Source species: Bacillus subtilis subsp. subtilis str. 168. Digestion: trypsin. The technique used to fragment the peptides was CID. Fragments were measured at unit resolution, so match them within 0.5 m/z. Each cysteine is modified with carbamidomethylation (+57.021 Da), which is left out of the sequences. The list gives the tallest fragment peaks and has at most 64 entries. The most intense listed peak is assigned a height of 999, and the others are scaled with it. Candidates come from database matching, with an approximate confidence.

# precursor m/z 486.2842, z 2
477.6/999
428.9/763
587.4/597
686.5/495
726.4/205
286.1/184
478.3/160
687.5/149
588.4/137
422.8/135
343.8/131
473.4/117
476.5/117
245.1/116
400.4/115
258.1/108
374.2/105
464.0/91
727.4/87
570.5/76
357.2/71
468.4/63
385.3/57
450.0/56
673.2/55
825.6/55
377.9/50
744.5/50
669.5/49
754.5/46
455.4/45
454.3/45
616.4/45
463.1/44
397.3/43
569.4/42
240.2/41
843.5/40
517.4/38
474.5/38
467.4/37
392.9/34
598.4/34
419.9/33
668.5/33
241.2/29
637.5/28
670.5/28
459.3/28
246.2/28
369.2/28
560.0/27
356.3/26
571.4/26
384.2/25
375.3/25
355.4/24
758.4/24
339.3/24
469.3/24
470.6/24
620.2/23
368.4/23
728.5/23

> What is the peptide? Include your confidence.
ERVNVNLK (confidence 0.95)

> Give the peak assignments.
mz,ion
374.2,y(3)
473.4,y(4)
587.4,y(5)
686.5,y(6)
343.8,y(6)++
286.1,b(2)
385.3,b(3)
598.4,b(5)
258.1,a(2)
477.6,precursor-H2O++
375.3,y(3) iso1
474.5,y(4) iso1
588.4,y(5) iso1
687.5,y(6) iso1

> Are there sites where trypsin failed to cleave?
1, after R2.